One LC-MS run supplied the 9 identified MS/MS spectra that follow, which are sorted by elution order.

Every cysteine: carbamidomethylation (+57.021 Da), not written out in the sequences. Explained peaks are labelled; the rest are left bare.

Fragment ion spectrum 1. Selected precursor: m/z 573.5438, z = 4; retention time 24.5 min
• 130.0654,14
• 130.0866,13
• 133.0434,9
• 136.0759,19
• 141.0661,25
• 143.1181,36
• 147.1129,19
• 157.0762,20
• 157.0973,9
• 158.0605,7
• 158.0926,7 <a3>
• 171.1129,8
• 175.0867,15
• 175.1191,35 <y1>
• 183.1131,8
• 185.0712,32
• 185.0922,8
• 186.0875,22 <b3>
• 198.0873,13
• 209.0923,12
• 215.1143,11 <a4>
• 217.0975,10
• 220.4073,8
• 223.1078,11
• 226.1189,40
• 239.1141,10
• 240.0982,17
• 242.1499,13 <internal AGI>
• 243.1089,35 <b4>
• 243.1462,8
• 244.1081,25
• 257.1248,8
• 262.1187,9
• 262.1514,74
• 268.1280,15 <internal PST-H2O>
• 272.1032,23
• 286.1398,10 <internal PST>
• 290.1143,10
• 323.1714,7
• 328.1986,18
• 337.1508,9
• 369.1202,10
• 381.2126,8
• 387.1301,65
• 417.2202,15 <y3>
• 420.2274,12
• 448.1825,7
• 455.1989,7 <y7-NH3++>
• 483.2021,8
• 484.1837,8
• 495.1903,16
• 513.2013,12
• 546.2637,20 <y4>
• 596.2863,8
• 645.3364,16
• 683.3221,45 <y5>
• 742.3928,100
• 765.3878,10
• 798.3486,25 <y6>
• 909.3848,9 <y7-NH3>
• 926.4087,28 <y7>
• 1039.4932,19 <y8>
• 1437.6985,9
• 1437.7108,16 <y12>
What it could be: {"GGAGIQQNKPSTLLQDHENQR": "99%"}
Neutral mass: 2290.146 Da

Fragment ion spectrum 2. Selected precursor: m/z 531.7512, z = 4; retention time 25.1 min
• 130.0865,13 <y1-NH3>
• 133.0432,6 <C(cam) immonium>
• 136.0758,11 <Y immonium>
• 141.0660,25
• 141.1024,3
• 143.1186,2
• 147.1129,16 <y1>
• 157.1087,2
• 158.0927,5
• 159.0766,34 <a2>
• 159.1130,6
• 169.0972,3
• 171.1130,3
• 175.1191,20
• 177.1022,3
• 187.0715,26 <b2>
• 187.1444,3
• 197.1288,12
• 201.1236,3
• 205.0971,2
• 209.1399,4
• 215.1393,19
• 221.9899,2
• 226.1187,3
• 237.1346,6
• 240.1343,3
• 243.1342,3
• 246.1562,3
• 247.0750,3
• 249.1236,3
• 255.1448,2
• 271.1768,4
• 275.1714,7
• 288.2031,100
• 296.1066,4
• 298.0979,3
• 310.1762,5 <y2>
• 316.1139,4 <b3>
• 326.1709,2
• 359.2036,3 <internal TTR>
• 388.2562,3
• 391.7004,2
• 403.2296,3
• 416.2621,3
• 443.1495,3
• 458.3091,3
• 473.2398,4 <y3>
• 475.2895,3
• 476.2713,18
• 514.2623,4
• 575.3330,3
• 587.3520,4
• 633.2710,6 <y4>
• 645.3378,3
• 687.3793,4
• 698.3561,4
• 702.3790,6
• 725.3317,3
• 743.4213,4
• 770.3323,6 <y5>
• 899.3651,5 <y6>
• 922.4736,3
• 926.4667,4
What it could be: {"GEEITTRPQNVEHCYYK": "99%"}
Neutral mass: 2122.976 Da

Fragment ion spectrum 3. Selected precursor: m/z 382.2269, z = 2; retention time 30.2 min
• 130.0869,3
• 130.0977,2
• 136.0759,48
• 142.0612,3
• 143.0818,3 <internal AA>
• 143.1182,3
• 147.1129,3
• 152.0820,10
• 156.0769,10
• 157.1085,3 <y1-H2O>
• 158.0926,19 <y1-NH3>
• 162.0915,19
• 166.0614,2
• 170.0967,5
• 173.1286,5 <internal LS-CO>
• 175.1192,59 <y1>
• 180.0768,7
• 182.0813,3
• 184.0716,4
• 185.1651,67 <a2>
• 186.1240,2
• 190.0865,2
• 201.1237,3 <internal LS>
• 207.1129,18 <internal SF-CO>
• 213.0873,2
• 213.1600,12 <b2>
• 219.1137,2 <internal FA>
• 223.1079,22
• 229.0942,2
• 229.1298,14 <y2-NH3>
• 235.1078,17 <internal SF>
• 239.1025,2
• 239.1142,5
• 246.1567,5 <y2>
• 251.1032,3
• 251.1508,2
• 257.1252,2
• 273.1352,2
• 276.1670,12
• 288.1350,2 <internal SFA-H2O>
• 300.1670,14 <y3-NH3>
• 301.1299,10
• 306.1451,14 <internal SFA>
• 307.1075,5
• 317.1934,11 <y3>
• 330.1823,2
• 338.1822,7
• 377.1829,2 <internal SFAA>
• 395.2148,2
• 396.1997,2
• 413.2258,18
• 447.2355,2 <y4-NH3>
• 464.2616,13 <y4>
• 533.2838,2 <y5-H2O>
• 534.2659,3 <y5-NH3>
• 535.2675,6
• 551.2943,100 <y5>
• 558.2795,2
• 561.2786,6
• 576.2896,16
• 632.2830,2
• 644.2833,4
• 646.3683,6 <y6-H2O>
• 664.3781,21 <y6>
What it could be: {"VLSFAAR": "99%"}
Neutral mass: 762.439 Da

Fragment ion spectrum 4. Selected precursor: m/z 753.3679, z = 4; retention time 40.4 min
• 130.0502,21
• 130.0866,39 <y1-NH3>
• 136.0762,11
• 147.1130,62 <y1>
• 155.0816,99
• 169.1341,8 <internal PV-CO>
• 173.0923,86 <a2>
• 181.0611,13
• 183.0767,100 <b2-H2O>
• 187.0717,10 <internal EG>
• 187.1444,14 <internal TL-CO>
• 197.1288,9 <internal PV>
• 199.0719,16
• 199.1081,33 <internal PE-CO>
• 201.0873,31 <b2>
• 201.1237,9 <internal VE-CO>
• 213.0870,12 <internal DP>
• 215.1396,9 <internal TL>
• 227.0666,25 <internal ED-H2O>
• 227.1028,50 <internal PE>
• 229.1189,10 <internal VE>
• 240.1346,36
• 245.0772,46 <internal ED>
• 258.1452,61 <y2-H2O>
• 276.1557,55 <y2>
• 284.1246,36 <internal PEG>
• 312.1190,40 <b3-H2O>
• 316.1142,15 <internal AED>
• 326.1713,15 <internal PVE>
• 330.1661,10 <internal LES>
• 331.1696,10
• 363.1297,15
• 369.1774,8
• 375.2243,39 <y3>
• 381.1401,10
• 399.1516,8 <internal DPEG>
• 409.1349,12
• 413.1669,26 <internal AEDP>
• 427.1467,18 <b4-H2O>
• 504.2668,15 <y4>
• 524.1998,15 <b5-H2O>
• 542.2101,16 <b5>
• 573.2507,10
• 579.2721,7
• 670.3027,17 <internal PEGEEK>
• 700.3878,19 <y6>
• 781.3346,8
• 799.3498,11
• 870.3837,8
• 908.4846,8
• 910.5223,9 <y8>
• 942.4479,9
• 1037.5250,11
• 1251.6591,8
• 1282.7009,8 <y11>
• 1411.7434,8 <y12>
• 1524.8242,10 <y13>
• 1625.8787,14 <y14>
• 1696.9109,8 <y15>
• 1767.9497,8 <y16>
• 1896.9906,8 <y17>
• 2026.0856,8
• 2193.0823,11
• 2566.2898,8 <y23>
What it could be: {"EAEDPEGEEKEAATLESERPLPVEVEK": "99%"}
Neutral mass: 3009.442 Da

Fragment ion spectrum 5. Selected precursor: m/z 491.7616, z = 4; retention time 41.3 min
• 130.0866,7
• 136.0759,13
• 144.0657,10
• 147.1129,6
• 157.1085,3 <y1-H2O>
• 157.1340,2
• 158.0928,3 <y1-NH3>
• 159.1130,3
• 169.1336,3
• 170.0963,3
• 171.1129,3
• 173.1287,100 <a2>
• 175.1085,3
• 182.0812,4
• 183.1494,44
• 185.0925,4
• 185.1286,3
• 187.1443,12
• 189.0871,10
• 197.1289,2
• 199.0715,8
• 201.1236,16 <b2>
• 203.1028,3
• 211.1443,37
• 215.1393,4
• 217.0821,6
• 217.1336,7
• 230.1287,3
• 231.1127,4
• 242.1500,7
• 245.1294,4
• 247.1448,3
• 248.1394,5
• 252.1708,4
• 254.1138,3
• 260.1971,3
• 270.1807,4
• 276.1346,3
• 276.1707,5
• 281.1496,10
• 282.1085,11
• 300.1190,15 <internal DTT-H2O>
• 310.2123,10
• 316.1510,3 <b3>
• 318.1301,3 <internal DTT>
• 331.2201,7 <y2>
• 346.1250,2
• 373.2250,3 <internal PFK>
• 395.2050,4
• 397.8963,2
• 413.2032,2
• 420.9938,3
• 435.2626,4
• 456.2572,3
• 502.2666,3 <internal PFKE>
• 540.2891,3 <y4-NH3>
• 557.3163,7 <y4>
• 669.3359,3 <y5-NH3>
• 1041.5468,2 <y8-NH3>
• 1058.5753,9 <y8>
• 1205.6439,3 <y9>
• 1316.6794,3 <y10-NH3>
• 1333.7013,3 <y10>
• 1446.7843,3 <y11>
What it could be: {"SLDTTLQFPFKEPERR": "99%"}
Neutral mass: 1963.017 Da

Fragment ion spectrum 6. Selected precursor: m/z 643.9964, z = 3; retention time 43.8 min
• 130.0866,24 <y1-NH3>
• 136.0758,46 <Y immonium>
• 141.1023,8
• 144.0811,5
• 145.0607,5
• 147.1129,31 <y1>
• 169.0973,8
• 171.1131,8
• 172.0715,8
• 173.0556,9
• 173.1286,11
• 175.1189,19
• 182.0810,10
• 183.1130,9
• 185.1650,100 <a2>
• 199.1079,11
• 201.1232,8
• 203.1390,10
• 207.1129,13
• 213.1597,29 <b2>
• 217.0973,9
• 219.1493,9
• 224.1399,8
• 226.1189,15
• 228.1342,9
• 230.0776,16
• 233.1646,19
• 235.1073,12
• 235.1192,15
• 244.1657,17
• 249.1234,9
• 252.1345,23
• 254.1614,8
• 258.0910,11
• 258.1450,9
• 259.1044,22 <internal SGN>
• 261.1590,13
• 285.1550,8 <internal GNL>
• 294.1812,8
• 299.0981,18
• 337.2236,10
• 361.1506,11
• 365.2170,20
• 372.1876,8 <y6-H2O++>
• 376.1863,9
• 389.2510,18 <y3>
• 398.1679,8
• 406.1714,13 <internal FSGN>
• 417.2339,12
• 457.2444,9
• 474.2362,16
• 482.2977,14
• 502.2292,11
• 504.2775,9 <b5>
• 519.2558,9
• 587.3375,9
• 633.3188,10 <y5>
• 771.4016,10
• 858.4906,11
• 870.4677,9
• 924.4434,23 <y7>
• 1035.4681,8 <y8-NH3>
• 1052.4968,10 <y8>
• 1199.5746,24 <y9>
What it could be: {"IVFSGNLFQYQEDNKK": "99%"}
Neutral mass: 1928.967 Da

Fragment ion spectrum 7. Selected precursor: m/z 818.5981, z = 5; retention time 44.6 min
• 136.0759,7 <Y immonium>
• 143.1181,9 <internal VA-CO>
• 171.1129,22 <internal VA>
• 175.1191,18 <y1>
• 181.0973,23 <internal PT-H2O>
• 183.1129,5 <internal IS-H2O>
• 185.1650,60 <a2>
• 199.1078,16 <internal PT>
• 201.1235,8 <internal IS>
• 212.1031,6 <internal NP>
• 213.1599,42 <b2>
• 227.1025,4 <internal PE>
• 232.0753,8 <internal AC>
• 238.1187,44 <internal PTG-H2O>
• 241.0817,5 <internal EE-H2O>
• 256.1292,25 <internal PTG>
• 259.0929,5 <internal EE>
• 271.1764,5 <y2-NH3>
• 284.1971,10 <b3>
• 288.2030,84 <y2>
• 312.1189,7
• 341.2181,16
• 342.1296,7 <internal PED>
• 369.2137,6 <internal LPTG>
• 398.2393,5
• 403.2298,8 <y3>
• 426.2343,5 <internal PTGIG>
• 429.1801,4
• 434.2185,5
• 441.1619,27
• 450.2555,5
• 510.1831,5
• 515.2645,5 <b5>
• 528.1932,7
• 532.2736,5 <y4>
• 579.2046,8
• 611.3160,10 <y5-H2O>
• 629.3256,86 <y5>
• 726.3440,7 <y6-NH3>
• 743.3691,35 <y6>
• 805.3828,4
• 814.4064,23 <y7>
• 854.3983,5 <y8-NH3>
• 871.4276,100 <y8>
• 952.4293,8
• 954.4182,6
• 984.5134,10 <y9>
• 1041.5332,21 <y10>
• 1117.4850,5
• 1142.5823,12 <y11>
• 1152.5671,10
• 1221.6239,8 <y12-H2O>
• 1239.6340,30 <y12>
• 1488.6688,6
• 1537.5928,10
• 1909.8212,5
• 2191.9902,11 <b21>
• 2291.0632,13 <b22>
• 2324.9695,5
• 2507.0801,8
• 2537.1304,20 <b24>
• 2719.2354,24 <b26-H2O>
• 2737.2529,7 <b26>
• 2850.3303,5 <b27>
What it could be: {"IVACASYKPDKEESSSGSSHAVMDISLPTGIGANPEDLR": "99%"}
Neutral mass: 4087.954 Da

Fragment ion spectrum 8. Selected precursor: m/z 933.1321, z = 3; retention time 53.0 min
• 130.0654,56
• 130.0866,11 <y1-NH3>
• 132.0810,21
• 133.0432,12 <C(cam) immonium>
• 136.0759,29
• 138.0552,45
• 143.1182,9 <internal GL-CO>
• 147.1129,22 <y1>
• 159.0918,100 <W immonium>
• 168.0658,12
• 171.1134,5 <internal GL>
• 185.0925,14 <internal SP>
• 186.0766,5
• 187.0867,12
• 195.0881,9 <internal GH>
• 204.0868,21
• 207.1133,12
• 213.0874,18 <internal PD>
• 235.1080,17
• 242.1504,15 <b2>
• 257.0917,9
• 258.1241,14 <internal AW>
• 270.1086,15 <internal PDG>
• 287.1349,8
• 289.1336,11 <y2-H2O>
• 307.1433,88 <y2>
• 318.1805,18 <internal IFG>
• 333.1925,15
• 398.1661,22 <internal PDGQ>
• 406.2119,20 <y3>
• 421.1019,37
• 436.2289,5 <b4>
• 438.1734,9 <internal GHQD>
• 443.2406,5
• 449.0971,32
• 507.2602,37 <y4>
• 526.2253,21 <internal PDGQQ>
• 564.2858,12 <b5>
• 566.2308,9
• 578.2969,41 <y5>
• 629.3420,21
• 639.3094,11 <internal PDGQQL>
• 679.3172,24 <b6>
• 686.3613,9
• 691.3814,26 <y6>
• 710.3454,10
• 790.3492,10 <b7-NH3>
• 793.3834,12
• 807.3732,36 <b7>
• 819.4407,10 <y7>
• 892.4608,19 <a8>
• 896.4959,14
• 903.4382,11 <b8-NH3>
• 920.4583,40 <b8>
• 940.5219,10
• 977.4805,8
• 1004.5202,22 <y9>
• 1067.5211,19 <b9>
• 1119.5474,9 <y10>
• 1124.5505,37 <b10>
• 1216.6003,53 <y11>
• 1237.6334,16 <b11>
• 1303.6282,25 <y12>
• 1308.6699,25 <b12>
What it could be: {"LQGHQDQIFGLAWSPDGQQLATVCK": "99%"}
Neutral mass: 2796.374 Da

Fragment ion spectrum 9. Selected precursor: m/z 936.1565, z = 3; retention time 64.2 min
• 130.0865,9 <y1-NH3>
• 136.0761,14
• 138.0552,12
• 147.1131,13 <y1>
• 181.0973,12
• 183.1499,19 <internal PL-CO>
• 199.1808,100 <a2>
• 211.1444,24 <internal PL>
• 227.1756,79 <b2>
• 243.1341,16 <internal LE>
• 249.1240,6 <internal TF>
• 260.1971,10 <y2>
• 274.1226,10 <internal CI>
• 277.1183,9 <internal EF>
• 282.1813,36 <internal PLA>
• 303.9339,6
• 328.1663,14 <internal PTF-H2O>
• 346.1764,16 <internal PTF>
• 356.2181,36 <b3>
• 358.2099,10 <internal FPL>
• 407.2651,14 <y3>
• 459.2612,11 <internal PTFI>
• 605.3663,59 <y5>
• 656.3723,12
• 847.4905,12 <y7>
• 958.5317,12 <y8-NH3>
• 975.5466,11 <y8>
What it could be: {"LLEFPLALKDCEECIQLEPTFIK": "90%"}
Neutral mass: 2805.448 Da

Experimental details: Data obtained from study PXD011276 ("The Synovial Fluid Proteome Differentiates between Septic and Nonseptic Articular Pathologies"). Sample from Equus caballus. Sample conditions: material: synovial fluid; health: healthy; collection: post mortem, abattoir; extract: ProteoMiner low-abundance protein enrichment, on-bead tryptic digest. Enzyme used for proteolysis: trypsin. Instrument | Q Exactive.